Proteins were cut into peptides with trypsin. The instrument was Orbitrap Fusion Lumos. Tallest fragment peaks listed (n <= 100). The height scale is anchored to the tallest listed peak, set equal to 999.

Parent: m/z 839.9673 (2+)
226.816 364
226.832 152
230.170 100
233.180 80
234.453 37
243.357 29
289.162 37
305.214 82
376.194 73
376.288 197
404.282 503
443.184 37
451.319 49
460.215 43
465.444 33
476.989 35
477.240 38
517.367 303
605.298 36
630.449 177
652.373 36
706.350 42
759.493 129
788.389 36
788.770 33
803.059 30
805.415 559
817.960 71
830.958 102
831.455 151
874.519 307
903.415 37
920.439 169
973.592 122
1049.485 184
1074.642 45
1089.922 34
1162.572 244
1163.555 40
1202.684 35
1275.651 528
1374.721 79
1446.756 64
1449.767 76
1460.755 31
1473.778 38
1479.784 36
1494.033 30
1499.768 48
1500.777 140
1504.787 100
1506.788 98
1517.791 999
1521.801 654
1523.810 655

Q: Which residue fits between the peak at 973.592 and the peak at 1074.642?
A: They sit 101.050 apart, and that matches threonine (T) (residue mass 101.048).

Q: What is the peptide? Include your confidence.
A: (+304.21)-VLIEDVTQTSNR, almost certain

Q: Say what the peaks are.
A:
y2	289.16
y3	376.19
y4	477.24
y5	605.30
y6	706.35
y7	805.42
y8	920.44
y9	1049.49
y10	1162.57
y11	1275.65
b1	404.28
b2	517.37
b3	630.45
b4	759.49
b5	874.52
b6	973.59
b7	1074.64
b8	1202.68
y4-NH3	460.22
y7-NH3	788.39
y8-NH3	903.42
a1	376.29
p-H2O++	830.96
p-NH3++	831.46
cleaved tag	305.21

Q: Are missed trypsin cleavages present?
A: The peptide contains none.

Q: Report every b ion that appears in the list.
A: b1, b2, b3, b4, b5, b6, b7 and b8.